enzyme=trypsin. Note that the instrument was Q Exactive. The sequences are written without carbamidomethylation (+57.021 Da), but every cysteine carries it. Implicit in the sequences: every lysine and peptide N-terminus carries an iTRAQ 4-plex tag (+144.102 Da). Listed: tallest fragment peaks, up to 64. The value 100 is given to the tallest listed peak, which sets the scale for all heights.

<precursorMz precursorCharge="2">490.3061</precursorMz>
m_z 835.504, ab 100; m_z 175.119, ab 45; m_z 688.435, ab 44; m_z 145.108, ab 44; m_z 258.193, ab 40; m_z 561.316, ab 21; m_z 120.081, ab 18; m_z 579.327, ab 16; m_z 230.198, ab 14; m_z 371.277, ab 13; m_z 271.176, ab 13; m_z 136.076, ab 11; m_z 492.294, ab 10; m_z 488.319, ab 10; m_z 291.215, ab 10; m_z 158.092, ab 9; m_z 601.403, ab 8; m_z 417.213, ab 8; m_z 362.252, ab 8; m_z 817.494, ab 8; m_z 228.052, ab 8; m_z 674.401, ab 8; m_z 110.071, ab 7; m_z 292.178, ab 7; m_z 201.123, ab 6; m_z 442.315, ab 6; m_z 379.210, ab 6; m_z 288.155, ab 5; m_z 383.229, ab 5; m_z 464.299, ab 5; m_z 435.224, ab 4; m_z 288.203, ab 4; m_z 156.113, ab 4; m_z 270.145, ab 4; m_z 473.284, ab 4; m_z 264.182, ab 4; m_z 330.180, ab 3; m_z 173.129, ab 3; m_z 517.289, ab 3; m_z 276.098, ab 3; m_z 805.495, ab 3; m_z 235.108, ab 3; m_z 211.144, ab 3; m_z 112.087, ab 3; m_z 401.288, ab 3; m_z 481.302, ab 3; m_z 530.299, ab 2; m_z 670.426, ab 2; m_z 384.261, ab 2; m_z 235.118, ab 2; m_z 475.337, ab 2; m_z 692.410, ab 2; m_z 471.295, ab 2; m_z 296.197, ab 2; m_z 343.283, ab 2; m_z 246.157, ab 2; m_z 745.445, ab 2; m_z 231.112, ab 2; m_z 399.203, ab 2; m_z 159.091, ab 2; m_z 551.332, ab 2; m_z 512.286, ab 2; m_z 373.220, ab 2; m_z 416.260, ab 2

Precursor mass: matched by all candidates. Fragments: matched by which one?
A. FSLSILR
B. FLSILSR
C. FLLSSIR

The answer is FSLSILR, option A. How many b and y ions does each candidate match? 12 for A, 6 for B and 6 for C.

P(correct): 99%
Peak labels: 112.087 is imm R-NH3; 120.081 is imm F; 145.108 is intact tag; 158.092 is y1-NH3+; 173.129 is internal SL-CO; 175.119 is y1+; 201.123 is internal SL; 264.182 is a1+; 270.145 is internal SLS-H2O; 271.176 is y2-NH3+; 288.155 is internal SLS; 288.203 is y2+; 292.178 is b1+; 379.210 is b2+; 384.261 is y3-NH3+; 401.288 is y3+; 464.299 is a3+; 471.295 is y4-NH3+; 481.302 is precursor-H2O++; 488.319 is y4+; 492.294 is b3+; 551.332 is a4+; 561.316 is b4-H2O+; 579.327 is b4+; 601.403 is y5+; 670.426 is y6-H2O+; 674.401 is b5-H2O+; 688.435 is y6+; 692.410 is b5+; 805.495 is b6+